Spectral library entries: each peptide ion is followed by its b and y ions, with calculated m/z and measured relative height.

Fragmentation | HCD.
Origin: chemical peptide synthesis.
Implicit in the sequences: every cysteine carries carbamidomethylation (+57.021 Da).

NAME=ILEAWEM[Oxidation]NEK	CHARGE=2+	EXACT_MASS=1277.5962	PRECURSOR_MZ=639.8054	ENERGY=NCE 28
Product m/z      height  assignment
-----------------------------------
    147.113           4          y1
    227.175         100          b2
    276.155           2          y2
    356.218          33          b3
    390.198           8          y3
    426.681          11        y6²⁺
    427.255          13          b4
    462.200           3        y7²⁺
    526.721           6        y8²⁺
    537.234          19          y4
    583.263          10        y9²⁺
    613.334           3          b5
    666.276          37          y5
    742.377           1          b6
    852.356          51          y6
    923.393          56          y7
   1052.435          89          y8
   1165.519          15          y9

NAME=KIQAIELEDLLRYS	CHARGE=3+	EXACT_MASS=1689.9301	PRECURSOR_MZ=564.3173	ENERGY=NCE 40
Product m/z      height  assignment
-----------------------------------
    106.050           6          y1
    242.186           5          b2
    269.113          12          y2
    326.195           1        y5²⁺
    342.208           4        b6²⁺
    370.245          15          b3
    425.214          45          y3
    441.282          31          b4
    463.271           1        b8²⁺
    538.298         100          y4
    554.366          35          b5
    651.382          61          y5
    661.354           4       y11²⁺
    683.409          53          b6
    711.919           2       b12²⁺
    766.409          88          y6
    796.493          17          b7
    895.452          38          y7
    925.535           2          b8
   1008.536           9          y8
   1040.562          11          b9
   1137.579           2          y9

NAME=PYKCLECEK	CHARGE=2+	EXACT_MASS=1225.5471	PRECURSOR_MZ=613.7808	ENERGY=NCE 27
Product m/z      height  assignment
-----------------------------------
    147.113          14          y1
    261.123          52          b2
    276.155           6          y2
    389.218          20          b3
    436.186          25          y3
    476.207           2        b7²⁺
    483.723          61        y7²⁺
    540.728           6        b8²⁺
    549.249          10          b4
    565.254          68        y8²⁺
    662.333           7          b5
    678.313          23          y5
    791.376          13          b6
    838.343          94          y6
    951.406           6          b7
    966.438         100          y7
   1080.449          13          b8
   1129.502          33          y8